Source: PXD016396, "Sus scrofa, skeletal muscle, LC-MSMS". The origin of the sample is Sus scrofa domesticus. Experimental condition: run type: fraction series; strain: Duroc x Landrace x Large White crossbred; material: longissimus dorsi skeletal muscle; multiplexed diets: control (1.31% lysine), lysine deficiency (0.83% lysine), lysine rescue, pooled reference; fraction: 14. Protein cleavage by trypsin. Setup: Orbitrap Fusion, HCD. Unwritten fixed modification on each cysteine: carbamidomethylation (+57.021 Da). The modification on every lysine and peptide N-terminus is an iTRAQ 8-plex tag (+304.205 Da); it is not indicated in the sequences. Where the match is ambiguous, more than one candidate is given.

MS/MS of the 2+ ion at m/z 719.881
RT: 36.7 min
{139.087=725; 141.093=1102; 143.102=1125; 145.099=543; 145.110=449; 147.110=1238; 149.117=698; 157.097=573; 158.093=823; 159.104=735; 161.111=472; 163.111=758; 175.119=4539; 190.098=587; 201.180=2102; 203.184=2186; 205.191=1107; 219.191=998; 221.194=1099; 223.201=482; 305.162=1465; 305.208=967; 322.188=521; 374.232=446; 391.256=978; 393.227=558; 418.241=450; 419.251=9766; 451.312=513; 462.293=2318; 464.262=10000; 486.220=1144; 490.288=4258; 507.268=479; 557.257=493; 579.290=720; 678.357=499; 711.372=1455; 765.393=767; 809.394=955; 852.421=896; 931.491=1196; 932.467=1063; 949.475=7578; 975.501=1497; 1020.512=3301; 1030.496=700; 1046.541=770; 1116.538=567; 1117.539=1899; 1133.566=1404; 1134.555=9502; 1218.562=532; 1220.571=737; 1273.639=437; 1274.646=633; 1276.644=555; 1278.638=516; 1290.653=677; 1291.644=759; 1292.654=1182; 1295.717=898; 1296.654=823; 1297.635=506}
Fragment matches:
175.119	y1
322.188	y2
393.227	y3
464.262	y4
579.290	y5
678.357	y6
765.393	y7
852.421	y8
949.475	y9
1020.512	y10
419.251	b1
490.288	b2
975.501	b7
1046.541	b8
158.093	y1-NH3
305.162	y2-NH3
462.293	a2
711.372	p-NH3++
486.220	int. PSSVD
557.257	int. PSSVDA
Putative peptide: NAPSSVDAAFR
Confidence: 99%
Other candidates: none close
Formula: C55[13C]7H99N18[15N]O20 | Theoretical neutral mass: 1437.7519 Da | Share of listed intensity explained: 54% | Protein's organism: Sus scrofa | Neutral mass: 1437.747 Da | Order taken from the database: none